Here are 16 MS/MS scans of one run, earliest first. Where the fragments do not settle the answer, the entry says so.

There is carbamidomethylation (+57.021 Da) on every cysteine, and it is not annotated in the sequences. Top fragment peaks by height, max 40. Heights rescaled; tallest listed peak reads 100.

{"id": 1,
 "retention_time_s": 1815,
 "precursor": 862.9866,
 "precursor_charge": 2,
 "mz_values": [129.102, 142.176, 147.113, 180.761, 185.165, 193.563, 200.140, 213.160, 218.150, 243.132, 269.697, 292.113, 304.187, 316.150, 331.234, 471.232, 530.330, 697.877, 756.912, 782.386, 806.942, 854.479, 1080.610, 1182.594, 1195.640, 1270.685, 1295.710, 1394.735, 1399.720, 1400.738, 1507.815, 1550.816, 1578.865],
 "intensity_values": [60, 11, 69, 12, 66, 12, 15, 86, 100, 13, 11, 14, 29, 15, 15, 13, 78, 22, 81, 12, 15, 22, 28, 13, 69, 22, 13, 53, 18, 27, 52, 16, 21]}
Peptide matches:
#1 IVIENQQVRN(deam)GAAIAK - 98%
PTMs: deamidation on N10
Chemical formula: C74H129N23O24
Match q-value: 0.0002
Species: Synechocystis sp.
Explained peaks: {"y_1": 147.11, "y_2": 218.15, "y_3": 331.23, "y_6": 530.33, "y_12": 1270.69, "y_13": 1399.72, "y_14++": 756.91, "b_2": 213.16, "b_9": 1080.61, "b_10": 1195.64, "b_13": 1394.74, "b_13++": 697.88, "b_14": 1507.82, "b_15": 1578.87, "y_1-H2O": 129.10, "y_2-H2O": 200.14, "a_2": 185.17, "parent-NH3++": 854.48, "internal-IE": 243.13}

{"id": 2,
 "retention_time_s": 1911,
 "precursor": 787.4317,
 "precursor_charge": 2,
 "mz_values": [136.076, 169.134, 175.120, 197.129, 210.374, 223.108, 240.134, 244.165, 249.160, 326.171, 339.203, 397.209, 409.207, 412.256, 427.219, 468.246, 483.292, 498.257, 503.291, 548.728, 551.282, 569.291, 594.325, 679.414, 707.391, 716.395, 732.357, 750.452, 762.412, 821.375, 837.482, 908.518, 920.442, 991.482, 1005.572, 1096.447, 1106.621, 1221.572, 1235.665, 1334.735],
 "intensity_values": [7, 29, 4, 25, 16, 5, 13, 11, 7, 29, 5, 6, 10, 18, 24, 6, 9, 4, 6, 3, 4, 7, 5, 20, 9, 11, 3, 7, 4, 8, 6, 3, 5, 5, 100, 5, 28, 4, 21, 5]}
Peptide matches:
#1 AAPVETPASAPVAPAPK - 99%
PTMs: none
Chemical formula: C71H116N18O22
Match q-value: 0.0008
Species: Synechocystis sp.
Explained peaks: {"y_2": 244.17, "y_4": 412.26, "y_5": 483.29, "y_7": 679.41, "y_8": 750.45, "y_9": 837.48, "y_10": 908.52, "y_11": 1005.57, "y_11++": 503.29, "y_12": 1106.62, "y_13": 1235.67, "y_14": 1334.74, "y_15++": 716.40, "b_3": 240.13, "b_4": 339.20, "b_5": 468.25, "b_6": 569.29, "y_15-H2O++": 707.39, "b_6-H2O": 551.28, "internal-PV-CO": 169.13, "internal-PV": 197.13, "internal-PVE": 326.17, "internal-APVE": 397.21, "internal-PVET": 427.22}

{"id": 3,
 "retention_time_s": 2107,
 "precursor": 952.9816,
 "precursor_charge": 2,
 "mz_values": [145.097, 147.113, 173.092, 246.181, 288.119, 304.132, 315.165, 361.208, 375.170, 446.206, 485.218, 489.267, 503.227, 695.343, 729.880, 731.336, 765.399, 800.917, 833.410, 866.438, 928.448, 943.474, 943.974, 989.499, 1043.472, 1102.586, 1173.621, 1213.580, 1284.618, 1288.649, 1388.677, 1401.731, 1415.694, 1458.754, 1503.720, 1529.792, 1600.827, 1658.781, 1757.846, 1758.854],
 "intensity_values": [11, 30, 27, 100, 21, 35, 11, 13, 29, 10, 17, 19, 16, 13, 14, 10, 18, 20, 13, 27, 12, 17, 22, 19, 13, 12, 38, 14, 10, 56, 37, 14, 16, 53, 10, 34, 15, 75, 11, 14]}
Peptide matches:
#1 TAMAAGIDAINRTEGADVK isolated at M+1 - 99%
PTMs: none
Chemical formula: C78H134N24O29S
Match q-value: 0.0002
Species: Synechocystis sp.
Explained peaks: {"y_1": 147.11, "y_2": 246.18, "y_3": 361.21, "y_5": 489.27, "y_9": 989.50, "y_10": 1102.59, "y_11": 1173.62, "y_12": 1288.65, "y_13": 1401.73, "y_14": 1458.75, "y_14++": 729.88, "y_15": 1529.79, "y_15++": 765.40, "y_16": 1600.83, "y_16++": 800.92, "y_17++": 866.44, "b_2": 173.09, "b_3": 304.13, "b_4": 375.17, "b_5": 446.21, "b_6": 503.23, "b_8": 731.34, "b_14": 1415.69, "b_17": 1658.78, "b_18": 1757.85, "b_6-H2O": 485.22, "a_2": 145.10, "parent-H2O++": 943.47, "parent-NH3++": 943.97, "internal-TEG": 288.12, "b_18 M+1": 1758.85}

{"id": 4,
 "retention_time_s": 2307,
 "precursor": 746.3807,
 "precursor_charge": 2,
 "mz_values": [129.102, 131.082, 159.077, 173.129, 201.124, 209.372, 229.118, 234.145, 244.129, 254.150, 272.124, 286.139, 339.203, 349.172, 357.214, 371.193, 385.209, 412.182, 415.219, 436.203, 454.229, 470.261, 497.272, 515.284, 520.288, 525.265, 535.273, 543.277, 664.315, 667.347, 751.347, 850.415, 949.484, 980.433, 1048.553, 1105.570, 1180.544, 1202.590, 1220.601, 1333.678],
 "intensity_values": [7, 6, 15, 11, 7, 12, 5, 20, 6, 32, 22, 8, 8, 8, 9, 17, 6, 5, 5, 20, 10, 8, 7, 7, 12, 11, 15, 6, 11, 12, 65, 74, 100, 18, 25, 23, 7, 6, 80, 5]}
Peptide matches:
#1 ASLN(deam)GVVVSEVSDSK - 99%
PTMs: deamidation on N4
Chemical formula: C62H106N16O26
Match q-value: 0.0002
Explained peaks: {"y_2": 234.15, "y_3": 349.17, "y_4": 436.20, "y_5": 535.27, "y_6": 664.32, "y_7": 751.35, "y_8": 850.42, "y_9": 949.48, "y_10": 1048.55, "y_11": 1105.57, "y_12": 1220.60, "y_13": 1333.68, "y_13++": 667.35, "b_2": 159.08, "b_6": 543.28, "y_1-H2O": 129.10, "y_12-H2O": 1202.59, "b_3-H2O": 254.15, "b_6-H2O": 525.27, "a_2": 131.08, "a_6": 515.28, "internal-SL-CO": 173.13, "internal-SL": 201.12, "internal-LN(deam)": 229.12, "internal-N(deam)GV": 272.12, "internal-LN(deam)G": 286.14, "internal-N(deam)GVV": 371.19, "internal-LN(deam)GV": 385.21, "internal-VVSE": 415.22}

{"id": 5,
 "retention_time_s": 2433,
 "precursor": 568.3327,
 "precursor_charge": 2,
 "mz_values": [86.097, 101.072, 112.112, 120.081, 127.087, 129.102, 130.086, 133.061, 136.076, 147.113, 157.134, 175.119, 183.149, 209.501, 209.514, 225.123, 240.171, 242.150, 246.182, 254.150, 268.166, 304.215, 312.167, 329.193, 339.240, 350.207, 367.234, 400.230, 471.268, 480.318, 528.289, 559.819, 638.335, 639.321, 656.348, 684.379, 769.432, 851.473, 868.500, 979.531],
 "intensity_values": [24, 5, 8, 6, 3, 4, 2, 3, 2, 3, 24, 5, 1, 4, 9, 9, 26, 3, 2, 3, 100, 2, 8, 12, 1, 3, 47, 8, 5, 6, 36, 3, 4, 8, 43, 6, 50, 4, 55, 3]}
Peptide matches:
#1 (+26)-LQVIQGAAPGR - 85%
PTMs: an acetaldehyde adduct on the N-terminus
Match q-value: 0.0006
Species: Synechocystis sp.
Explained peaks: {"y_1": 175.12, "y_3": 329.19, "y_4": 400.23, "y_5": 471.27, "y_6": 528.29, "y_7": 656.35, "y_8": 769.43, "y_9": 868.50, "b_2": 268.17, "b_3": 367.23, "b_4": 480.32, "y_3-NH3": 312.17, "y_7-NH3": 639.32, "y_9-NH3": 851.47, "y_10-NH3": 979.53, "b_3-NH3": 350.21, "a_1": 112.11, "a_2": 240.17, "a_3": 339.24, "parent-NH3++": 559.82, "internal-IQ": 242.15, "immonium L/I": 86.10, "immonium Q": 101.07}

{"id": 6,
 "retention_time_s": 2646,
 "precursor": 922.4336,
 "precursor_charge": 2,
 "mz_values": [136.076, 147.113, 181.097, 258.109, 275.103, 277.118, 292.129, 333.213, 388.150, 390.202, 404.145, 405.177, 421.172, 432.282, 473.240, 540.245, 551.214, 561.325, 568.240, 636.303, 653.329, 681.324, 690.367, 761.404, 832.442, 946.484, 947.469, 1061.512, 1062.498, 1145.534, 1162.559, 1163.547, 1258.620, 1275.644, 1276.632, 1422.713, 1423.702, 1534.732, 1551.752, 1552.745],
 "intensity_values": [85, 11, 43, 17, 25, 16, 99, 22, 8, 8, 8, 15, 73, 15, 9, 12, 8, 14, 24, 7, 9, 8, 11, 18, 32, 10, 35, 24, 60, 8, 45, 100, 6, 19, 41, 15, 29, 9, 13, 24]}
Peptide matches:
#1 YQEFLTN(deam)N(deam)AAEEVSVK - 98%
PTMs: deamidation on N7 and deamidation on N8
Chemical formula: C81H122N18O31
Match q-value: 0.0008
Species: Synechocystis sp.
Explained peaks: {"y_1": 147.11, "y_3": 333.21, "y_4": 432.28, "y_5": 561.33, "y_6": 690.37, "y_7": 761.40, "y_8": 832.44, "y_9": 947.47, "y_10": 1062.50, "y_11": 1163.55, "y_12": 1276.63, "y_13": 1423.70, "y_14": 1552.75, "b_2": 292.13, "b_3": 421.17, "b_4": 568.24, "b_5": 681.32, "y_11-H2O": 1145.53, "y_12-H2O": 1258.62, "y_14-H2O": 1534.73, "b_2-NH3": 275.10, "b_3-NH3": 404.15, "b_4-NH3": 551.21, "a_4": 540.25, "a_5": 653.33, "internal-QE": 258.11, "internal-EF": 277.12, "internal-EFL": 390.20, "internal-QEF": 405.18, "immonium Y": 136.08}

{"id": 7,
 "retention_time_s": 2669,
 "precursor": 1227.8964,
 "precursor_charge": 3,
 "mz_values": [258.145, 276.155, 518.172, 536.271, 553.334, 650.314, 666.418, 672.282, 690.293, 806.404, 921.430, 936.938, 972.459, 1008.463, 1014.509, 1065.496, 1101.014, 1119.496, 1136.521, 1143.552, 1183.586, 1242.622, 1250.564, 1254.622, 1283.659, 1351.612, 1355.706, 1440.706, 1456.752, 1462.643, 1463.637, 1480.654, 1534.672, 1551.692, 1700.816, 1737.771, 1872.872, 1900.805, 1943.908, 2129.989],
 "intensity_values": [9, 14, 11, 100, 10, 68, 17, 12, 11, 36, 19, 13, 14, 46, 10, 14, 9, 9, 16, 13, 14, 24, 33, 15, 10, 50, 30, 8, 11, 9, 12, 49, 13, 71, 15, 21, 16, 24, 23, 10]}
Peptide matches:
#1 ATAESTEPKVEVLTEDGDAWAETNQSDGVNPYEK isolated at M+1 - 99%
PTMs: none
Chemical formula: C156H238N40O63
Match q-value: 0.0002
Species: Synechocystis sp.
Explained peaks: {"y_2": 276.16, "y_4": 536.27, "y_5": 650.31, "y_7": 806.40, "y_8": 921.43, "y_9": 1008.46, "y_10": 1136.52, "y_11": 1250.56, "y_12": 1351.61, "y_13": 1480.65, "y_14": 1551.69, "y_15": 1737.77, "b_7": 690.29, "b_10": 1014.51, "b_11": 1143.55, "b_12": 1242.62, "b_13": 1355.71, "b_14": 1456.75, "b_16": 1700.82, "b_18": 1872.87, "b_18++": 936.94, "b_19": 1943.91, "b_19++": 972.46, "b_20": 2129.99, "b_20++": 1065.50, "b_21++": 1101.01, "y_2-H2O": 258.15, "y_10-NH3": 1119.50, "y_13-H2O": 1462.64, "y_13-NH3": 1463.64, "y_14-NH3": 1534.67, "b_7-H2O": 672.28, "internal-PKVEV": 553.33, "internal-PKVEVL": 666.42}

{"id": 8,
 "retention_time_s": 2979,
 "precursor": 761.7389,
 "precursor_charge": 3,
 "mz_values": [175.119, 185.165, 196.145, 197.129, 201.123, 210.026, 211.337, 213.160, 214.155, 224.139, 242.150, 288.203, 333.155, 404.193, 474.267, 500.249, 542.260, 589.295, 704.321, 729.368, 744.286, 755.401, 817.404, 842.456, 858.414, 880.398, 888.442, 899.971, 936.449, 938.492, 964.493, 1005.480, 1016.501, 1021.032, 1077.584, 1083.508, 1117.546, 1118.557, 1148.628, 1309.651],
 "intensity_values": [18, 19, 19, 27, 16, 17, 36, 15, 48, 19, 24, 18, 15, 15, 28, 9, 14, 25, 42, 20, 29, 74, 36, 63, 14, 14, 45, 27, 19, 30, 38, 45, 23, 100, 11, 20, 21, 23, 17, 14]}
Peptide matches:
#1 QLLEDTRVPLTQALDDGEIR isolated at M+1 - 99%
PTMs: none
Chemical formula: C97H164N28O35
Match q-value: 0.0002
Species: Synechocystis sp.
Explained peaks: {"y_1": 175.12, "y_2": 288.20, "y_4": 474.27, "y_5": 589.30, "y_6": 704.32, "y_7": 817.40, "y_8": 888.44, "y_9": 1016.50, "y_10": 1117.55, "y_15++": 842.46, "y_16++": 899.97, "y_17++": 964.49, "y_18++": 1021.03, "b_2": 242.15, "b_2-H2O": 224.14, "b_8-NH3": 938.49, "b_10-NH3": 1148.63, "a_2": 214.16, "parent-H2O+++": 755.40, "internal-VP": 197.13, "y_10 M+1": 1118.56}

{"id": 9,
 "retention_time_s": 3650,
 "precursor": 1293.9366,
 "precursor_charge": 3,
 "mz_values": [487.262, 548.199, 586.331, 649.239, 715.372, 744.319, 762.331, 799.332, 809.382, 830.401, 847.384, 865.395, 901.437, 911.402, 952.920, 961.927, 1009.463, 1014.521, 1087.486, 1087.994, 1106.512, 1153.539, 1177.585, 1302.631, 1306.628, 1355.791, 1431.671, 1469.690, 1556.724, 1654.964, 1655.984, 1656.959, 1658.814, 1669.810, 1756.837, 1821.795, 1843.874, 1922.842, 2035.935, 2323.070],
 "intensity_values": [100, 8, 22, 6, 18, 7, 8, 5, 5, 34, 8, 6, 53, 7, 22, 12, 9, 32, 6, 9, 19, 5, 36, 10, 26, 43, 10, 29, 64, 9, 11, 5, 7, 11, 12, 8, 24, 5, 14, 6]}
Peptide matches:
#1 N(deam)GDPYTLTSRPVECTETISSISYEYLADEVPSGAR isolated at M+1 - 90%
PTMs: deamidation on N1
Chemical formula: C166H256N42O63S
Species: Synechocystis sp.
Explained peaks: {"y_5": 487.26, "y_6": 586.33, "y_7": 715.37, "y_8": 830.40, "y_9": 901.44, "y_10": 1014.52, "y_11": 1177.59, "y_12": 1306.63, "y_13": 1469.69, "y_14": 1556.72, "y_15": 1669.81, "y_16": 1756.84, "y_17": 1843.87, "b_5": 548.20, "b_7": 762.33, "b_10": 1106.51, "b_12": 1302.63, "b_13": 1431.67, "b_16": 1821.80, "b_16++": 911.40, "b_17": 1922.84, "b_17++": 961.93, "b_18": 2035.94, "b_21": 2323.07, "b_7-H2O": 744.32, "b_17-H2O++": 952.92, "b_18-H2O++": 1009.46, "b_21-NH3++": 1153.54}

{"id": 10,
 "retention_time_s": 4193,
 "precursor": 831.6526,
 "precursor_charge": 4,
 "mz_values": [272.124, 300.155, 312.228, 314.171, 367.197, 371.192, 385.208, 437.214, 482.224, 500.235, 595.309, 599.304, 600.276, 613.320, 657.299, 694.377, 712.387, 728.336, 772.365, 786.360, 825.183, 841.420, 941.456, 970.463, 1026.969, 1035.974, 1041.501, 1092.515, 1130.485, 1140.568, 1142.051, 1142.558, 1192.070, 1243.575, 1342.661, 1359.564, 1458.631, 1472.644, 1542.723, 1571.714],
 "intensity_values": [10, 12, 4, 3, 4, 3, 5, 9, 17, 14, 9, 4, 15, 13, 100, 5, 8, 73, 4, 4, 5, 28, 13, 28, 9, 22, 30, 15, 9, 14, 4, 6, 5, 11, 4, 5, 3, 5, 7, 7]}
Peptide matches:
#1 EAALDIVNDPN(deam)GITRGDCSAIVAEIAGYFDR - 85%
PTMs: deamidation on N11
Chemical formula: C142H223N39O51S
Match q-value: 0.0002
Species: Synechocystis sp.
Explained peaks: {"y_3": 437.21, "y_4": 600.28, "y_5": 657.30, "y_6": 728.34, "y_7": 841.42, "y_8": 970.46, "y_9": 1041.50, "y_10": 1140.57, "y_22++": 1192.07, "b_3": 272.12, "b_4": 385.21, "b_5": 500.24, "b_6": 613.32, "b_7": 712.39, "b_9": 941.46, "b_20++": 1035.97, "b_21++": 1092.52, "b_22++": 1142.05, "b_4-H2O": 367.20, "b_5-H2O": 482.22, "b_6-H2O": 595.31, "b_7-H2O": 694.38, "b_20-H2O++": 1026.97, "internal-ALD": 300.16, "internal-AEI": 314.17, "internal-AALD": 371.19, "b_22++ M+1": 1142.56}

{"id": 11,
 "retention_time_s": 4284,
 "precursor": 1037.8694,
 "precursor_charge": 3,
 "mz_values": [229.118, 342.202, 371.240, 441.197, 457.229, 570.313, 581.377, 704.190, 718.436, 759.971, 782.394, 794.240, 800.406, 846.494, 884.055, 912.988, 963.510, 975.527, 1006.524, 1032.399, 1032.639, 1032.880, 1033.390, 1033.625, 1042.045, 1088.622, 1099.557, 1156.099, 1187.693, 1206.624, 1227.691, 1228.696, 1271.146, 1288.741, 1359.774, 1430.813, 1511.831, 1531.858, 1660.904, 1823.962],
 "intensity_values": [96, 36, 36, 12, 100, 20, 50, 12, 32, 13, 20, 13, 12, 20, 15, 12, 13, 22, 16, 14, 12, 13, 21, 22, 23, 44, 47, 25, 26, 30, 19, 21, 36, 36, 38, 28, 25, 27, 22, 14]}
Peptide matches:
#1 DLLDIETIDASTYETAATVLEQHPIPVR isolated at M+1 - 99%
PTMs: none
Chemical formula: C137H220N34O48
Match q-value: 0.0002
Species: Synechocystis sp.
Explained peaks: {"y_3": 371.24, "y_5": 581.38, "y_6": 718.44, "y_7": 846.49, "y_9": 1088.62, "y_10": 1187.69, "y_11": 1288.74, "y_12": 1359.77, "y_13": 1430.81, "y_14": 1531.86, "y_15": 1660.90, "y_16": 1823.96, "y_18++": 1006.52, "y_19++": 1042.05, "y_21++": 1156.10, "y_22++": 1206.62, "y_23++": 1271.15, "b_2": 229.12, "b_3": 342.20, "b_4": 457.23, "b_5": 570.31, "b_7": 800.41, "b_10": 1099.56, "b_7-H2O": 782.39}

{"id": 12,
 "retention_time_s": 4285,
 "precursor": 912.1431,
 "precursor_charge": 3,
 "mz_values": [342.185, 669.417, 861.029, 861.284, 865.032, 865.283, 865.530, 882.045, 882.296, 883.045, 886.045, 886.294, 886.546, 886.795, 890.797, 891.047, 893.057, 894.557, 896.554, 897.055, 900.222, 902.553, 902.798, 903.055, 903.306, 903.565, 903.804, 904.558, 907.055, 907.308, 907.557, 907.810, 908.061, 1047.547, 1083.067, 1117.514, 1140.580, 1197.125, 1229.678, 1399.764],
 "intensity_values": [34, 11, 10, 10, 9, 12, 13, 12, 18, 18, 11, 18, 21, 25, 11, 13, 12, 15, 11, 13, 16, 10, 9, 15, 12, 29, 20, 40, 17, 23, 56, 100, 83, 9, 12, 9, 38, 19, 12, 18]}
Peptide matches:
#1 MPIIN(deam)ALSDLEHPCQILADLQTIK - 60%
Explained peaks: {"y_12": 1399.76, "y_18++": 1047.55, "y_19++": 1083.07, "y_20++": 1140.58, "y_21++": 1197.13, "b_3": 342.19}

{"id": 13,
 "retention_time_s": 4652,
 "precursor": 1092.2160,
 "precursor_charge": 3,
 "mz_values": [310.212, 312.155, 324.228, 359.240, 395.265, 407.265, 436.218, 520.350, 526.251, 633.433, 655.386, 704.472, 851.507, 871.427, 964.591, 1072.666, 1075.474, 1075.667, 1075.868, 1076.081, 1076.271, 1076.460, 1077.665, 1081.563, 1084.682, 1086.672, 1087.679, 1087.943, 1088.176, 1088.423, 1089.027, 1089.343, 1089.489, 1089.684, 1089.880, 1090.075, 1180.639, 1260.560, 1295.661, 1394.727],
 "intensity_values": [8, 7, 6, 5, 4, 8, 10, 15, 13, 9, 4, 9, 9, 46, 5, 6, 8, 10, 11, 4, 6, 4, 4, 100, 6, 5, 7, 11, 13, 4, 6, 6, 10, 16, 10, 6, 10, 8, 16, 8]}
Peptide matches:
#1 (+26)-LGIPIIAM(ox)LDTNCDPDVVDVPIPANDDAIR - 40%
Explained peaks: {"y_3": 359.24, "y_8": 871.43, "y_8++": 436.22, "y_10": 1081.56, "y_11": 1180.64, "y_12": 1295.66, "y_13": 1394.73, "b_3": 310.21, "b_4": 407.27, "b_5": 520.35, "b_6": 633.43, "b_7": 704.47, "b_8": 851.51, "b_9": 964.59, "internal-PDV": 312.16, "internal-IPI": 324.23, "internal-PIIA": 395.27, "internal-PDVVD": 526.25, "internal-PIIAM(ox)L": 655.39}

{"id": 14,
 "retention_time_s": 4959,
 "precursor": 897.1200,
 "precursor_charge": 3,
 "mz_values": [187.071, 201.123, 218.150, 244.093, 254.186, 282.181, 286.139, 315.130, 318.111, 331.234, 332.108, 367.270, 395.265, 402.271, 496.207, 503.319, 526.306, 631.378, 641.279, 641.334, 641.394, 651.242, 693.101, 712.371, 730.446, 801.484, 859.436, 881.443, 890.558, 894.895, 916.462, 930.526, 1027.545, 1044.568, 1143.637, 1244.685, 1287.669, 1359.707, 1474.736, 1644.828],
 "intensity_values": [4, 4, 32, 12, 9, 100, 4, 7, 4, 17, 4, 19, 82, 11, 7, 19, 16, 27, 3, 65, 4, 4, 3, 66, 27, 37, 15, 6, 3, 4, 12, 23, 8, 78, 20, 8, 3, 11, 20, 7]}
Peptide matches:
#1 (+26)-VGVIMDAFGEGLDDTVNEAVQTAIAK - 90%
PTMs: an acetaldehyde adduct on the N-terminus
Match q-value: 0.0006
Species: Synechocystis sp.
Explained peaks: {"y_2": 218.15, "y_3": 331.23, "y_4": 402.27, "y_5": 503.32, "y_6": 631.38, "y_7": 730.45, "y_8": 801.48, "y_9": 930.53, "y_10": 1044.57, "y_11": 1143.64, "y_12": 1244.69, "y_13": 1359.71, "y_14": 1474.74, "b_3": 282.18, "b_4": 395.27, "b_5": 526.31, "b_6": 641.33, "b_7": 712.37, "b_8": 859.44, "b_9": 916.46, "y_2-NH3": 201.12, "y_10-NH3": 1027.55, "a_3": 254.19, "a_4": 367.27, "internal-DA": 187.07, "internal-NE": 244.09, "internal-GLD": 286.14, "internal-NEA": 315.13, "internal-MDA": 318.11, "internal-DDT": 332.11}

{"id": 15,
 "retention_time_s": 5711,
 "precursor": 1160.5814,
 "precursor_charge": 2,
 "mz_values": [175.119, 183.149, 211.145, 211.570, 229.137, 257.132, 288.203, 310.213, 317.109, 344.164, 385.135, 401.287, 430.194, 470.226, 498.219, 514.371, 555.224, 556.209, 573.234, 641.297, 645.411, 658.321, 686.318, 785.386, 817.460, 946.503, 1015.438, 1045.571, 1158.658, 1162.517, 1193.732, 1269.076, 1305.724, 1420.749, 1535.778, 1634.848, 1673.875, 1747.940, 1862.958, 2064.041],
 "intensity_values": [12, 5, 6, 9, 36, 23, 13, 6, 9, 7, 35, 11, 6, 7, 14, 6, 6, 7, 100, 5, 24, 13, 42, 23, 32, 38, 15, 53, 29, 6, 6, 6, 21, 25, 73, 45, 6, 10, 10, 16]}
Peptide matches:
#1 (+26)-VMSNDLVDDFIVEGDMLILR - 80%
Explained peaks: {"y_1": 175.12, "y_2": 288.20, "y_3": 401.29, "y_4": 514.37, "y_5": 645.41, "y_7": 817.46, "y_8": 946.50, "y_9": 1045.57, "y_10": 1158.66, "y_11": 1305.72, "y_12": 1420.75, "y_13": 1535.78, "y_14": 1634.85, "y_15": 1747.94, "y_16": 1862.96, "y_18": 2064.04, "b_2": 257.13, "b_3": 344.16, "b_5": 573.23, "b_6": 686.32, "b_7": 785.39, "b_9": 1015.44, "b_10": 1162.52, "b_5-H2O": 555.22, "b_5-NH3": 556.21, "a_2": 229.14, "a_6": 658.32, "internal-SND": 317.11, "internal-SNDL": 430.19}

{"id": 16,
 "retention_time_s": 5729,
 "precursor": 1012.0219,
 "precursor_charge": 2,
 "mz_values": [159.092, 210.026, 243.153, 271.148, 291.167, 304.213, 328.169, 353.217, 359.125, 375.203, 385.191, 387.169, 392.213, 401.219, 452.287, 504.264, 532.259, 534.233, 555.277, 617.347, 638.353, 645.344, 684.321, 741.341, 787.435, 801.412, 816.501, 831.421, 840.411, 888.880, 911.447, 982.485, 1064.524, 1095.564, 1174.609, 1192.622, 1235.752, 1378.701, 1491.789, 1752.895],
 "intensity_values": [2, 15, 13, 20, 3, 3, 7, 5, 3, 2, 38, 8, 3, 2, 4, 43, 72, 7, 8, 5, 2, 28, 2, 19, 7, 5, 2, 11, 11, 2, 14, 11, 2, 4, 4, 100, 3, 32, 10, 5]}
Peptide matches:
#1 (+26)-MLGGFLWPLAAVGEYTSGK - 90%
PTMs: an acetaldehyde adduct on the N-terminus
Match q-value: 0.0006
Species: Synechocystis sp.
Explained peaks: {"y_3": 291.17, "y_4": 392.21, "y_5": 555.28, "y_6": 684.32, "y_7": 741.34, "y_8": 840.41, "y_9": 911.45, "y_10": 982.49, "y_11": 1095.56, "y_12": 1192.62, "y_13": 1378.70, "y_14": 1491.79, "y_17": 1752.90, "b_2": 271.15, "b_3": 328.17, "b_4": 385.19, "b_5": 532.26, "b_6": 645.34, "b_7": 831.42, "y_12-H2O": 1174.61, "a_2": 243.15, "a_5": 504.26, "a_6": 617.35, "internal-PLAA": 353.22, "internal-LGGF": 375.20, "internal-PLAAV": 452.29, "immonium W": 159.09}

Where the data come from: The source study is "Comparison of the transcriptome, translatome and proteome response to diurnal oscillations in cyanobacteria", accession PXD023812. Organism of origin: Synechocystis sp. PCC 6803 substr. GT-I. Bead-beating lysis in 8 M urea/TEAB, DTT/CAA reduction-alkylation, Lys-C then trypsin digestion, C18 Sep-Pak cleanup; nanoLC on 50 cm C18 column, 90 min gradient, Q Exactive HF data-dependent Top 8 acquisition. Conditions of this sample: strain: PCC 6803 substrain GT-I; material: cells; medium: BG-11; setting: turbidostat photobioreactor, artificial day-night light regime, 7% CO2. Digest: trypsin. Note that the data were acquired on Q Exactive HF with HCD fragmentation.